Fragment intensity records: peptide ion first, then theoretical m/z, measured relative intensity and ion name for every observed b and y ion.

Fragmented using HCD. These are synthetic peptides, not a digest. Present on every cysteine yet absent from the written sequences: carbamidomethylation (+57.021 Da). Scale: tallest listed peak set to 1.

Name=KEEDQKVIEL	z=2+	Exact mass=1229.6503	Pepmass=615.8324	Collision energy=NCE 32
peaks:
(132.102 0.38) y1
(258.145 0.18) b2
(261.145 0.41) y2
(374.229 0.15) y3
(379.688 0.07) b6++
(387.187 0.21) b3
(429.222 0.59) b7++
(485.764 0.43) b8++
(502.214 0.63) b4
(550.285 0.35) b9++
(601.392 0.12) y5
(630.273 0.67) b5
(729.451 0.11) y6
(758.368 0.94) b6
(844.477 0.06) y7
(857.436 1.00) b7
(970.520 0.72) b8
(973.520 0.19) y8
(1099.563 0.09) b9
(1102.563 0.22) y9

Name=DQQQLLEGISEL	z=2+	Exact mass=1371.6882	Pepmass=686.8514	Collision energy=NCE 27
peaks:
(132.102 0.30) y1
(244.093 0.24) b2
(261.145 0.26) y2
(348.177 1.00) y3
(372.151 0.24) b3
(461.261 0.04) y4
(500.210 0.48) b4
(518.282 0.21) y5
(613.294 0.96) b5
(647.325 0.39) y6
(726.378 0.61) b6
(760.409 0.36) y7
(855.421 0.47) b7
(873.493 0.10) y8
(912.442 0.83) b8
(1025.526 0.37) b9
(1112.558 0.09) b10

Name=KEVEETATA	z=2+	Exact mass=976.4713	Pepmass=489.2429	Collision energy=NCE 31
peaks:
(191.103 1.00) y2
(444.719 0.22) b8++
(615.298 0.26) b5
(716.346 0.46) b6
(787.383 0.74) b7

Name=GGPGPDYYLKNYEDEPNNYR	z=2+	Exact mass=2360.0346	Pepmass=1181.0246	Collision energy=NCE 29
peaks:
(175.119 0.12) y1
(269.124 0.09) b4
(338.182 0.07) y2
(366.177 0.08) b5
(481.204 0.15) b6
(644.267 0.13) b7
(663.312 0.87) b12++
(663.321 0.87) y5
(792.363 0.97) y6
(807.331 0.23) b8
(907.390 0.25) y7
(920.415 0.25) b9
(940.926 0.37) y14++
(1036.433 0.19) y8
(1046.966 0.33) y16++
(1048.510 0.14) b10
(1124.003 1.00) y18++
(1152.514 0.11) y19++
(1162.553 0.12) b11
(1199.496 0.27) y9
(1313.539 0.77) y10
(1325.616 0.14) b12
(1441.634 0.48) y11
(1454.659 0.08) b13
(1554.718 0.32) y12
(1569.686 0.25) b14
(1698.728 0.20) b15
(1717.782 0.23) y13
(1880.845 0.14) y14

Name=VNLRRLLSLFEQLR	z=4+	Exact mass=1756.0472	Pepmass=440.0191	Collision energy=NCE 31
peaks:
(175.119 0.22) y1
(288.203 0.21) y2
(416.262 0.46) y3
(476.806 0.51) b8++
(533.348 1.00) b9++
(545.304 0.41) y4
(606.882 0.53) b10++
(671.404 0.14) b11++
(692.373 0.06) y5

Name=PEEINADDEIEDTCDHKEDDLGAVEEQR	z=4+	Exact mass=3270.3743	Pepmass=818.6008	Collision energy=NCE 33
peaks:
(175.119 0.42) y1
(227.103 0.41) b2
(303.178 0.32) y2
(356.145 0.64) b3
(432.220 0.31) y3
(469.229 0.26) b4
(561.263 0.58) y4
(583.272 0.19) b5
(654.309 0.17) b6
(660.331 0.40) y5
(694.836 0.30) y12++
(731.368 0.30) y6
(763.366 0.31) y13++
(769.336 0.21) b7
(788.390 1.00) y7
(884.363 0.33) b8
(900.894 0.14) y15++
(901.474 0.29) y8
(951.418 0.30) y16++
(1008.932 0.34) y17++
(1013.406 0.37) b9
(1016.501 0.31) y9
(1073.453 0.58) y18++
(1129.995 0.26) y19++
(1131.528 0.21) y10
(1260.570 0.22) y11

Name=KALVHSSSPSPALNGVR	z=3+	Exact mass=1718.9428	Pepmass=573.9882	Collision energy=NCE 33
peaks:
(175.119 0.33) y1
(200.139 0.04) b2
(274.187 0.02) y2
(275.179 0.08) b5++
(279.672 0.01) y5++
(313.223 0.03) b3
(318.695 0.06) b6++
(331.209 0.10) y3
(362.211 0.06) b7++
(363.716 0.83) y7++
(405.727 0.12) b8++
(407.233 0.05) y8++
(412.292 0.09) b4
(445.252 0.38) y4
(454.253 0.07) b9++
(455.759 0.11) y9++
(497.769 0.14) b10++
(499.275 0.02) y10++
(542.791 0.01) y11++
(546.296 0.06) b11++
(549.351 0.11) b5
(558.336 0.40) y5
(581.814 0.06) b12++
(586.307 0.02) y12++
(629.373 0.38) y6
(636.383 0.04) b6
(654.836 0.06) y13++
(704.371 0.01) y14++
(723.415 0.04) b7
(726.426 1.00) y7
(760.913 0.01) y15++
(796.431 0.06) y16++
(810.447 0.16) b8
(813.458 0.17) y8
(910.510 0.16) y9
(994.532 0.08) b10
(997.543 0.03) y10
(1084.575 0.03) y11
(1162.621 0.01) b12
(1171.607 0.03) y12

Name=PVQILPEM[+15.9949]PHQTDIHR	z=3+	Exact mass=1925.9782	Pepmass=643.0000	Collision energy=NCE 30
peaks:
(175.119 0.08) y1
(197.128 0.24) b2
(312.178 0.04) y2
(325.187 0.39) b3
(425.262 0.09) y3
(438.271 0.16) b4
(453.731 0.04) y7++
(502.257 0.08) y8++
(540.289 0.01) y4
(551.355 0.06) b5
(575.775 0.06) y9++
(640.296 0.04) y10++
(641.337 0.06) y5
(688.822 1.00) y11++
(745.364 0.39) y12++
(769.395 0.06) y6
(801.906 0.15) y13++
(865.936 0.14) y14++
(906.454 0.04) y7
(915.470 0.04) y15++
(1003.507 0.20) y8
(1150.542 0.02) y9
(1376.638 0.06) y11

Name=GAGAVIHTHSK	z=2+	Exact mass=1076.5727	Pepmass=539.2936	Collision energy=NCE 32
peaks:
(129.066 0.33) b2
(147.113 1.00) y1
(186.087 0.48) b3
(234.145 0.39) y2
(257.124 0.87) b4
(356.193 0.45) b5
(361.701 0.11) y6++
(371.204 0.31) y3
(411.235 0.22) y7++
(469.277 0.09) b6
(472.251 0.47) y4
(475.264 0.93) y9++
(510.783 0.13) y10++
(606.336 0.16) b7
(609.310 0.86) y5
(707.383 0.12) b8
(722.394 0.98) y6
(821.463 0.57) y7
(844.442 0.58) b9
(931.474 0.13) b10
(949.521 0.48) y9

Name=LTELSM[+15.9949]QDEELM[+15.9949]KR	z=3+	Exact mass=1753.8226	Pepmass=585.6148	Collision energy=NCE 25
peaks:
(175.119 0.02) y1
(215.139 0.36) b2
(225.628 0.01) y3++
(282.170 0.01) y4++
(303.214 0.01) y2
(344.182 0.09) b3
(346.692 0.01) y5++
(411.213 0.02) y6++
(450.249 0.01) y3
(457.266 0.03) b4
(468.726 0.01) y7++
(532.756 0.03) y8++
(544.298 0.01) b5
(563.333 0.02) y4
(606.273 0.09) y9++
(649.789 0.50) y10++
(691.333 0.01) b6
(692.376 0.02) y5
(706.331 0.44) y11++
(770.853 1.00) y12++
(790.863 0.01) b13++
(819.392 0.01) b7
(821.377 0.49) y13++
(934.419 0.01) b8
(936.445 0.01) y7
(1063.461 0.01) b9
(1064.504 0.01) y8
(1192.504 0.01) b10
(1211.539 0.01) y9
(1298.572 0.01) y10
(1411.656 0.01) y11

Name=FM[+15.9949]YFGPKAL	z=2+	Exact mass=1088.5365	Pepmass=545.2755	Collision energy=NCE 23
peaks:
(132.102 0.19) y1
(203.139 0.14) y2
(295.111 0.49) b2
(428.287 0.10) y4
(444.210 0.06) b7++
(458.174 0.22) b3
(471.741 0.07) y8++
(479.728 0.45) b8++
(485.308 0.28) y5
(605.243 0.08) b4
(632.377 0.32) y6
(662.264 0.07) b5
(759.317 0.03) b6
(795.440 1.00) y7
(887.412 0.11) b7
(942.475 0.10) y8
(958.449 0.13) b8

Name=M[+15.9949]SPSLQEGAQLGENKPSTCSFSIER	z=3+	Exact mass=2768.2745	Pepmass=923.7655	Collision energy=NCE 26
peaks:
(175.119 0.06) y1
(235.075 0.49) b2
(332.127 0.06) b3
(419.159 0.05) b4
(532.244 0.03) b5
(592.274 0.07) y10++
(656.322 0.07) y11++
(660.302 0.05) b6
(713.343 0.08) y12++
(738.378 0.04) y6
(789.345 0.06) b7
(806.375 0.23) y14++
(862.917 0.15) y15++
(898.409 0.05) y7
(917.403 0.03) b9
(926.947 0.13) y16++
(962.465 0.12) y17++
(990.976 0.54) y18++
(999.456 0.03) y8
(1045.462 0.04) b10
(1055.497 0.50) y19++
(1119.526 0.51) y20++
(1158.546 0.04) b11
(1176.068 0.18) y21++
(1183.541 0.76) y10
(1219.584 0.21) y22++
(1268.111 1.00) y23++
(1311.627 0.10) y24++
(1311.636 0.10) y11
(1611.743 0.04) y14

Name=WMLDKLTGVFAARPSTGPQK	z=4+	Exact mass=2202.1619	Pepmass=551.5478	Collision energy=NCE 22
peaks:
(147.113 0.02) y1
(318.127 0.16) b2
(372.224 0.01) y3
(387.212 0.15) y11+++
(394.212 0.01) b6++
(420.235 0.02) y12+++
(431.211 0.02) b3
(435.743 0.01) y8++
(439.242 0.01) y13+++
(444.736 0.03) b7++
(471.262 0.06) y9++
(472.925 0.02) y14+++
(473.247 0.03) b8++
(497.271 0.01) b13+++
(506.780 0.18) y10++
(510.619 0.01) y15+++
(522.781 0.07) b9++
(553.318 0.03) y16+++
(580.315 0.48) y11++
(591.660 0.11) y17+++
(596.315 0.02) b10++
(629.355 1.00) y18+++
(631.834 0.01) b11++
(643.673 0.01) b18+++
(658.359 0.17) y13++
(673.035 0.36) y19+++
(686.359 0.01) b19+++
(708.883 0.08) y14++
(714.378 0.01) y7
(765.425 0.02) y15++
(787.417 0.02) b6
(888.465 0.01) b7
(916.480 0.01) b17++
(945.486 0.02) b8
(1044.555 0.02) b9